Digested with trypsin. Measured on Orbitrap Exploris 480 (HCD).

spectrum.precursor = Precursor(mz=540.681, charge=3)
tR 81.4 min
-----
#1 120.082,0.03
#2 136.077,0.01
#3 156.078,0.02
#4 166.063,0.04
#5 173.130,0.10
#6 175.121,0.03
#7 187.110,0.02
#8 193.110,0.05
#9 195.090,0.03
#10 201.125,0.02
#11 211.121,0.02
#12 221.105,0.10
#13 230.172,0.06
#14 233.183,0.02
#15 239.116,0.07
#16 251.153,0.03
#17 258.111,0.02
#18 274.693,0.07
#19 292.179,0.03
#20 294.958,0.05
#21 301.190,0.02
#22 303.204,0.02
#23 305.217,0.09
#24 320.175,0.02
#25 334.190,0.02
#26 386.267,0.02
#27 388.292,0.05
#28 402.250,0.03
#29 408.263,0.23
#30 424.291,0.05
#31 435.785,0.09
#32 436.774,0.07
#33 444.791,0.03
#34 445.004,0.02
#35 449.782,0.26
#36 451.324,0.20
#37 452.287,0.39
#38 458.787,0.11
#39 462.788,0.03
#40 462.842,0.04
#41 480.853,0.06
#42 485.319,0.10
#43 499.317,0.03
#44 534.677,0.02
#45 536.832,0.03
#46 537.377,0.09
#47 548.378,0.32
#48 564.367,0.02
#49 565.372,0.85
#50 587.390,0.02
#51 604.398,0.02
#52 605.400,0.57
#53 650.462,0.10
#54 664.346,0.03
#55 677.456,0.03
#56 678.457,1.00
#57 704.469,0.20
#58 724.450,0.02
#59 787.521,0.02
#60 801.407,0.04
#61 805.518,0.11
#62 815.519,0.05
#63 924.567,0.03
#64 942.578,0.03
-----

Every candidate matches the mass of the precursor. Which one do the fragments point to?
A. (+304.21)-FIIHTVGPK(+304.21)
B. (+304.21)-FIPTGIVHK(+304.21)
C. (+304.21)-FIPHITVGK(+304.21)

A ((+304.21)-FIIHTVGPK(+304.21)).

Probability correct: 99%
Assignments:
- b3, 678.457
- b2, 565.372
- y3, 605.400
- b1, 452.287
- y2, 548.378
- b5-H2O²⁺, 449.782
- b4²⁺, 408.263
- y4, 704.469
- y1, 451.324
- y5, 805.518
- b5²⁺, 458.787
- a3, 650.462
- internal TV-CO, 173.130
- internal HT-H2O, 221.105
- whole tag, 305.217
- a2, 537.377
- y2²⁺, 274.693
- internal HT, 239.116
- a1, 424.291
- b4, 815.519
- y6, 942.578
- y6-H2O²⁺, 462.788
- immonium F, 120.082
- internal IH, 251.153
- b6-H2O²⁺, 499.317
- y6-H2O, 924.567
- b7²⁺, 536.832
- a4, 787.521
- internal TV, 201.125
- p-H2O³⁺, 534.677
- y3-H2O, 587.390
- internal HT-CO, 211.121
- y3²⁺, 303.204